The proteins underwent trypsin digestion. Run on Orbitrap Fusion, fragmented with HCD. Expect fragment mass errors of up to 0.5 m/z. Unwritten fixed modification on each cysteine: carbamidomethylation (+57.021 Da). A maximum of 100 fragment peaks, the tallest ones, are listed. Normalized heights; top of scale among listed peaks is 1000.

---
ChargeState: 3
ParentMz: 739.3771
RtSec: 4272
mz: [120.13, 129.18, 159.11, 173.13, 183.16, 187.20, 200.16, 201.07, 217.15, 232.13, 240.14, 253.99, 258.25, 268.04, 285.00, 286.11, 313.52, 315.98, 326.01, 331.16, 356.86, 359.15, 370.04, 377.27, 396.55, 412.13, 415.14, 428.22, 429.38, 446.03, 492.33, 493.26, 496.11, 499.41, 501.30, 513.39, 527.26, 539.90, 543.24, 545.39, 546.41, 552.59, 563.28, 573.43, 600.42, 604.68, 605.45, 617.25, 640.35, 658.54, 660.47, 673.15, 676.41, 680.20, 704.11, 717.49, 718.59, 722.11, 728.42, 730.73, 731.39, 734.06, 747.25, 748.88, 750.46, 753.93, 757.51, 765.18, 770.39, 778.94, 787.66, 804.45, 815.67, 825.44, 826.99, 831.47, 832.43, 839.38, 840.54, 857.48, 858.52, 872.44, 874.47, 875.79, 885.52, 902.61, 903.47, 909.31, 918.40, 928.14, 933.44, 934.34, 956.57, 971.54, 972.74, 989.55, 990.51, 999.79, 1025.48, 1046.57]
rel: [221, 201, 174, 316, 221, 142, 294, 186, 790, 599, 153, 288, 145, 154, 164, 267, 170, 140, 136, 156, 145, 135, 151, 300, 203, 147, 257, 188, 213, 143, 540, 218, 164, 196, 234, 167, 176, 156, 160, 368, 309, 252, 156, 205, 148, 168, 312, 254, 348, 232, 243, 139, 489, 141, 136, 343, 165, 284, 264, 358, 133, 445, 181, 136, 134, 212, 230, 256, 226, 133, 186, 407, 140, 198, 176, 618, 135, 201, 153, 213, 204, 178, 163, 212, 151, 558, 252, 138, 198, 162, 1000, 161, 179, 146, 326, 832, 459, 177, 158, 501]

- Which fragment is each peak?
  989.55 is y10; 831.47 is y8; 232.13 is y2; 902.61 is y9; 990.51 is y10 isotope; 545.39 is y5; 717.49 is y7; 173.13 is a2; 605.45 is b13-H2O++; 903.47 is y9 isotope; 660.47 is y6; 183.16 is b2-H2O; 857.48 is b9; 956.57 is b10; 718.59 is y7 isotope; 971.54 is y10-H2O; 832.43 is y8 isotope; 750.46 is b16++; 778.94 is b17++

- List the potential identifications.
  {"VTASDAIAQVGTISANGDAEIGR": 0.99}